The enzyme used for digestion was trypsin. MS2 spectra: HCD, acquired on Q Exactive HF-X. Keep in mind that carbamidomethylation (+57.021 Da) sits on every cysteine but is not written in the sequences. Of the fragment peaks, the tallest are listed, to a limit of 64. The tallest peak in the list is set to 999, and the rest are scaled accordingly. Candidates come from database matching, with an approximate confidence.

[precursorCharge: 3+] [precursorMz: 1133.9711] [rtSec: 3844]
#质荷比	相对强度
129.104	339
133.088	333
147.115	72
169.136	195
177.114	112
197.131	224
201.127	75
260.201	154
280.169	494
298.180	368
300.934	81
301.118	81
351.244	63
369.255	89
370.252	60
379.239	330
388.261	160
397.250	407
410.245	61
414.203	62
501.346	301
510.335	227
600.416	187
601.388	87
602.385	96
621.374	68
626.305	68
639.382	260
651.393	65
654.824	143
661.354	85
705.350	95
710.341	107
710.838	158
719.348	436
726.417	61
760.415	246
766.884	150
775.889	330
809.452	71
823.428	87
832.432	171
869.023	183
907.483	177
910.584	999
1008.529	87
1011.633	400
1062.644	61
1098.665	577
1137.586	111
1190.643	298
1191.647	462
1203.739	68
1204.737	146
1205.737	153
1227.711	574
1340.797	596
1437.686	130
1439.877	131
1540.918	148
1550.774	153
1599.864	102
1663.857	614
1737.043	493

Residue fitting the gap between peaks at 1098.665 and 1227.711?
Peak-to-peak difference 129.046; matches glutamate (E), residue mass 129.043.

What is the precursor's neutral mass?
Mass (neutral) 3398.891 Da, computed as (m/z − 1.00728) × 3.

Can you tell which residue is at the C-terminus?
Lysine, K.

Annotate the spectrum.
y1 +K (147.12); y2 +L (260.20); y3 +Q (388.26); y4 +L (501.35); y5 +V (600.42); y8 +PNV (910.58); y9 +T (1011.63); y10 +S (1098.67); y11 +E (1227.71); y12 +I (1340.80); y13 +V (1439.88); y14 +T (1540.92); y16 +PV (1737.04); y16^2 (869.02); b7 (760.42); b8 +F (907.48); b9 +T (1008.53); b10 +E (1137.59); b12^2 +NG (654.82); b13 +E (1437.69); b13^2 (719.35); b14 +L (1550.77); b14^2 (775.89); b15 +I (1663.86); b15^2 (832.43); y1-H2O (129.10); y3-H2O (370.25); b13-H2O^2 (710.34); b13-NH3^2 (710.84); b14-H2O^2 (766.88); b15-CH4SO (1599.86); b15-H2O^2 (823.43); internal PV-CO (169.14); internal PV (197.13); internal VT (201.13); internal PVT-H2O (280.17); internal PVT (298.18); internal ENG (301.12); internal PVTV (397.25); internal PNVV (410.25); internal NGEL (414.20); internal PVTVI (510.34); internal PVTVIE (639.38); internal PNVVLQ (651.39)

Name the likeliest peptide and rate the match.
KVGM(ox)TQVFTENGELIPVTVIESTPNVVLQLK
Probability: 99%

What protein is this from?
Large ribosomal subunit protein uL3 (rplC, A0A2R7ZTX4, Carnobacterium divergens), residues 9 to 39.